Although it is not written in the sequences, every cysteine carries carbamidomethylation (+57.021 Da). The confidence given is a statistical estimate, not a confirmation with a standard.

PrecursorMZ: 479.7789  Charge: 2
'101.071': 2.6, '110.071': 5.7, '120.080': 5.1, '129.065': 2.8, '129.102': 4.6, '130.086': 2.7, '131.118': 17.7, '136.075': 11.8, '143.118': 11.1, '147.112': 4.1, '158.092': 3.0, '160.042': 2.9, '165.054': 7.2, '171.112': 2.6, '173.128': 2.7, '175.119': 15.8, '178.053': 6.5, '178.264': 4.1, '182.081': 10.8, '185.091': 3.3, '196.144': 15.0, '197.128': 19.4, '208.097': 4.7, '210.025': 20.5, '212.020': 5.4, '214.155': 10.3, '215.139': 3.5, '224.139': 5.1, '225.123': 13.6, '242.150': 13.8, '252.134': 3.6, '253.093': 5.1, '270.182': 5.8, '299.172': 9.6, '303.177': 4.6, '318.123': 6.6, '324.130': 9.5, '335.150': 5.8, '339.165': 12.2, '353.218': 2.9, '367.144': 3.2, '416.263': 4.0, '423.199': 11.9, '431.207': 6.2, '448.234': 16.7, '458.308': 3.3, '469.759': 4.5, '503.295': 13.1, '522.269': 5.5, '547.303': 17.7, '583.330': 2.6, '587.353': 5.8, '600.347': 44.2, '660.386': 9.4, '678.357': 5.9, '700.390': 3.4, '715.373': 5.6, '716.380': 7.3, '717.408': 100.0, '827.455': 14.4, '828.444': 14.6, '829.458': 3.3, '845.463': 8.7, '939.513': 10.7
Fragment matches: 717.408 [y(6)+], 547.303 [y(4)+], 448.234 [y(3)+], 175.119 [y(1)+], 828.444 [y(7)-NH3+], 242.150 [b(2)+], 225.123 [b(2)-NH3+], 143.118 [internal GL-CO], 214.155 [a(2)+], 299.172 [b(3)+], 660.386 [y(5)+], 845.463 [y(7)+], 318.123 [y(2)-NH3+], 431.207 [y(3)-NH3+], 335.150 [y(2)+], 270.182 [internal GLV], 224.139 [b(2)-H2O+], 158.092 [y(1)-NH3+], 101.071 [Imm-Q], 171.112 [internal GL]
Peptide call: LQGLVLCR, probability 99%
Mods: only the fixed ones
Formula: C41H75N13O11S
Calculated monoisotopic mass: 957.5430 Da
Error: +0.3 ppm
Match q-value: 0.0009
Precursor neutral mass: 957.543 Da

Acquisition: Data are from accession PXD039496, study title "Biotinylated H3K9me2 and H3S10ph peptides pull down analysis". Taxon: Mus musculus. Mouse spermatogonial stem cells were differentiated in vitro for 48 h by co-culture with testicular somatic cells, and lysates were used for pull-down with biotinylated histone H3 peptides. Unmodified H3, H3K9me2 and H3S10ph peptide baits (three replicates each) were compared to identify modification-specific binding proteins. Sample details: strain: EGFP-SSC cell line; material: spermatogonial stem cell lysate; treatment: H3S10ph peptide bait; time: 48 h differentiation co-culture; extract: biotin-streptavidin peptide pull-down, on-bead digest. Protease used: trypsin. Instrument used: Orbitrap Fusion Lumos. Charge deconvolution was applied to those fragments whose charge was readable.